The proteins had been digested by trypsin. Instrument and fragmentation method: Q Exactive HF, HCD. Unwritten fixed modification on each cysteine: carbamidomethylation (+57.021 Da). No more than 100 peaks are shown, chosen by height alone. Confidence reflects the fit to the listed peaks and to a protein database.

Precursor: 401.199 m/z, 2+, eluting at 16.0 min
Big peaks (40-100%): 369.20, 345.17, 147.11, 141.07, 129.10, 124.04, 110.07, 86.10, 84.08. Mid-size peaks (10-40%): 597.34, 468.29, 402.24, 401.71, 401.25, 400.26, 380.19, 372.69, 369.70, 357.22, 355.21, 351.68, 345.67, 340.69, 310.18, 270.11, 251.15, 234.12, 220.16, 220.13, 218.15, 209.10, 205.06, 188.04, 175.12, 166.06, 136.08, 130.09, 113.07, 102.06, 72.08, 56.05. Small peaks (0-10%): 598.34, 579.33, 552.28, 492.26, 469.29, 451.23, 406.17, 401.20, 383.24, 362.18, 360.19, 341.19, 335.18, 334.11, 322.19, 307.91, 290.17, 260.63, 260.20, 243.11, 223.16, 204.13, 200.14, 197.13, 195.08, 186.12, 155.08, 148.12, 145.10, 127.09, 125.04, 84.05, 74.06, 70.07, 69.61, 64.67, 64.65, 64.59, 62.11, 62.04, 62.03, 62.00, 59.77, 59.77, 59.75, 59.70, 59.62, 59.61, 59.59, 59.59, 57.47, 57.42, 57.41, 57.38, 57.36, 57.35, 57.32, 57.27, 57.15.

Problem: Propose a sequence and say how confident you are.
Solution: GM[+15.9949]ELHAK
Match confidence: 0.99

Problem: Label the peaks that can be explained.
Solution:
129.10: y1-18
84.08: Imm-K-17
110.07: Imm-H
147.11: y1
141.07: b2-64
369.20: precursor-64^2
86.10: Imm-L/I
130.09: y1-17
355.21: y3
218.15: y2
380.19: int(ELH)
205.06: b2
468.29: y4
340.69: y6-64^2
597.34: y5
369.70: precursor-64^2 isotope
270.11: b3-64
102.06: Imm-E
372.69: y6^2
84.05: Imm-E-18
579.33: y5-18
451.23: int(ELHA)
334.11: b3
200.14: y2-18
322.19: int(LHA)
362.18: int(ELH-18)
290.17: y5-18^2
598.34: y5 isotope
341.19: y6-64^2 isotope
148.12: y1 isotope
469.29: y4 isotope

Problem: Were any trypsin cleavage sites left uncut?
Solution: No missed cleavages.

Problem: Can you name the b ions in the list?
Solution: b2 and b3.